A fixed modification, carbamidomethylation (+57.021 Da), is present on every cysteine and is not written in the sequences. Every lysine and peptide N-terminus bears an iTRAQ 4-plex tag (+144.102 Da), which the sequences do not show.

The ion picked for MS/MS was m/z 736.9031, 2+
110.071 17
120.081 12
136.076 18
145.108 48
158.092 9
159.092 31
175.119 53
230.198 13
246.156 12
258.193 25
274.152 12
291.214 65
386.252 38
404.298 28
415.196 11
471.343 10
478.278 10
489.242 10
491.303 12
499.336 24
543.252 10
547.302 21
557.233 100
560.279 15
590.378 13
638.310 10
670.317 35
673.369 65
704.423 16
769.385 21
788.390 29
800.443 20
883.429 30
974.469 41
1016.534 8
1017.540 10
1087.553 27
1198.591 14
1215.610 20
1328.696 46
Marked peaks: {"175.119": "y1+", "489.242": "y4+", "560.279": "y5+", "673.369": "y6+", "788.390": "y7+", "974.469": "y8+", "1087.553": "y9+", "1215.610": "y10+", "258.193": "b1+", "386.252": "b2+", "499.336": "b3+", "800.443": "b5+", "158.092": "y1-NH3+", "415.196": "y3-NH3+", "543.252": "y5-NH3+", "1198.591": "y10-NH3+", "230.198": "a1+", "471.343": "a3+", "159.092": "imm(W)", "145.108": "intact tag"}
Peptide candidates: {"LQLWDIAGQER": "confident, 99%"}
Elemental formula: C63[13C]3H105N18[15N]O19 | Monoisotopic mass: 1471.7905 Da | Precursor error: +0.8 ppm | Matched intensity: 51% | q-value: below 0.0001 | Measured neutral mass: 1471.792 Da

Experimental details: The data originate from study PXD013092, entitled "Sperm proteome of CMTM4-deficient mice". Organism: Mus musculus. Conditions of this sample: material: sperm; itraq mix: Cmtm4 knockout and wild type. The proteins had been digested by trypsin. Spectrometer: Q Exactive.